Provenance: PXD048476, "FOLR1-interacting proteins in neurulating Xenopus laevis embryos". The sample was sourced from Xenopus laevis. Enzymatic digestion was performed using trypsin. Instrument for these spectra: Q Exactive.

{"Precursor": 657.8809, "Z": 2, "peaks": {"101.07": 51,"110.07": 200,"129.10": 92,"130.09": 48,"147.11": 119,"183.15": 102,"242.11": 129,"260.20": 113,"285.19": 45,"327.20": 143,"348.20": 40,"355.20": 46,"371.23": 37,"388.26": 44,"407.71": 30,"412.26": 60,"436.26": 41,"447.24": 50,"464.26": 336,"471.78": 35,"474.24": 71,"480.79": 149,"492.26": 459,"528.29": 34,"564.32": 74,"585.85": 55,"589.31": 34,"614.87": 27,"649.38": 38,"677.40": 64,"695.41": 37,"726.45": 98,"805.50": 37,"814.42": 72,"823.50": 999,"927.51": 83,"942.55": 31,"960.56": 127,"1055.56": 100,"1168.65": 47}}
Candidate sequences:
- SGPIHPPQIQLK [confident, 99%]
PTMs: none
Elemental formula: C60H99N17O16
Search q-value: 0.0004
Interpreted peaks: 823.50 is y7, 492.26 is b5, 464.26 is a5, 110.07 is immonium H, 480.79 is y8^2, 327.20 is a4, 242.11 is b3, 960.56 is y8, 147.11 is y1, 260.20 is y2, 1055.56 is b10, 726.45 is y6, 129.10 is y1-18, 927.51 is b9, 564.32 is int(PPQIQ), 814.42 is b8, 474.24 is b5-18, 677.40 is int(PPQIQL), 412.26 is y7^2, 585.85 is y10^2, 101.07 is immonium Q, 130.09 is y1-17, 1168.65 is b11, 355.20 is b4, 388.26 is y3, 436.26 is int(PPQI), 348.20 is int(PIH), 371.23 is y3-17, 528.29 is b10^2, 589.31 is b6, 407.71 is b8^2